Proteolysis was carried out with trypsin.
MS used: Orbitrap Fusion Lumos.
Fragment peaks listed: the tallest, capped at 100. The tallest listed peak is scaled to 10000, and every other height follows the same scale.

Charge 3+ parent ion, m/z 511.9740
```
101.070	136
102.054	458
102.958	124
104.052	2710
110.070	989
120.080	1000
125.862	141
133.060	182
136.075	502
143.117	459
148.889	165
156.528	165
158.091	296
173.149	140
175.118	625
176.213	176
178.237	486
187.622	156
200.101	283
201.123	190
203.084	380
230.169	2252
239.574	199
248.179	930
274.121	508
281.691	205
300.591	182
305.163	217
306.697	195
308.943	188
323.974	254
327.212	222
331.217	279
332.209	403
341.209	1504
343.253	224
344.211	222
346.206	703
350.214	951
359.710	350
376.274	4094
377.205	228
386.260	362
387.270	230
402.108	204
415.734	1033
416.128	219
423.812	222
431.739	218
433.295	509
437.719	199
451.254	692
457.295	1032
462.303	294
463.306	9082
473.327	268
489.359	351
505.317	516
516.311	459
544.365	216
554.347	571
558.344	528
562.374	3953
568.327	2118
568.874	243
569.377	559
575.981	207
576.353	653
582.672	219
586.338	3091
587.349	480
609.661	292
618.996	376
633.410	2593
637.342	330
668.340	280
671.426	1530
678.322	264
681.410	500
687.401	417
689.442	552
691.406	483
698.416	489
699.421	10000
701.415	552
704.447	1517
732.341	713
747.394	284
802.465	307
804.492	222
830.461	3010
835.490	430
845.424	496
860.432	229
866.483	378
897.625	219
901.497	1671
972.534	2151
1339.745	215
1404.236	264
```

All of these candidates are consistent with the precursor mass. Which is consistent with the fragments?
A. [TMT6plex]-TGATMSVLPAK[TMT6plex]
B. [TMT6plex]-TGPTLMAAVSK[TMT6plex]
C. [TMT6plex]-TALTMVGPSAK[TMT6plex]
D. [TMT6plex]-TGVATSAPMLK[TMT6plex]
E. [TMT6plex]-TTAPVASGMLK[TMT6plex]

Answer B: [TMT6plex]-TGPTLMAAVSK[TMT6plex]. Number of matched b and y ions: 3 for A, 13 for B, 2 for C, 4 for D and 6 for E.

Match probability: 0.99
Peaks accounted for:
imm M: 104.052
int(MA): 203.084
intact tag: 230.169
int(MAA): 274.121
y3++: 281.691
b1+: 331.217
y5-NH3++: 344.211
y1+: 376.274
a3+: 457.295
y2+: 463.306
y8-H2O++: 516.311
y3-H2O+: 544.365
a4+: 558.344
y3+: 562.374
b4-H2O+: 568.327
b4+: 586.338
b4+ M+1: 587.349
y4+: 633.410
a5+: 671.426
b5-H2O+: 681.410
b5+: 699.421
y5+: 704.447
a6+: 802.465
b6+: 830.461
y6+: 835.490
b7+: 901.497
b8+: 972.534